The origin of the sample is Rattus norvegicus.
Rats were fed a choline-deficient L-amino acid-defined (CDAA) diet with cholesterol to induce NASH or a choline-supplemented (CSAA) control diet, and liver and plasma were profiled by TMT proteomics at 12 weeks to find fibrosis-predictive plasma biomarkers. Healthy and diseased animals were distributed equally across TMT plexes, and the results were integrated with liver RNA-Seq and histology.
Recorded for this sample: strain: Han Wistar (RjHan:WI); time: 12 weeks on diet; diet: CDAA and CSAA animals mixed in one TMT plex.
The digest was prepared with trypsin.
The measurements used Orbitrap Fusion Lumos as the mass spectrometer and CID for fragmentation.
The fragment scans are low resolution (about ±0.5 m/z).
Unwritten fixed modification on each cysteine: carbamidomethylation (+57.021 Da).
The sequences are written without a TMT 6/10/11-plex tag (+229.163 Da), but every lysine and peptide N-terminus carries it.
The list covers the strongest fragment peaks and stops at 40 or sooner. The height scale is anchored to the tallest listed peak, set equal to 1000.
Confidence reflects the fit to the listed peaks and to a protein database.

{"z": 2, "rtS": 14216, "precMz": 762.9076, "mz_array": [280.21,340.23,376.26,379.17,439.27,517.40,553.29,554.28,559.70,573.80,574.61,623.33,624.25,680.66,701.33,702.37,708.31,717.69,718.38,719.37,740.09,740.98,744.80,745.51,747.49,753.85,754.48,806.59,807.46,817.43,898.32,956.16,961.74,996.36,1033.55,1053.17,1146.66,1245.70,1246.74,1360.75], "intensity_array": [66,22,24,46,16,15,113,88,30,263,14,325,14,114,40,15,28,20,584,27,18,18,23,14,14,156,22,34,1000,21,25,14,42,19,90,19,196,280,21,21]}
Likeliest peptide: VSEYVPEIVNF
Confidence: 0.99
Molecular formula: C69[13C]4H110N13[15N]O21; Backbone bonds with an ion: 5 of 10; Peptide ends: one end was not made by the enzyme; Order not fixed by the main ion series: V1-Y4, P6-E7, N10-F11
Annotation:
280.21 → y2
379.17 → y3
718.38 → y6
817.43 → y7
708.31 → b4
807.46 → b5
1033.55 → b7
1146.66 → b8
1245.70 → b9
701.33 → y6-NH3
517.40 → a3
753.85 → parent-H2O²⁺
702.37 → y6-NH3 iso1
719.37 → y6 iso1
1246.74 → b9 iso1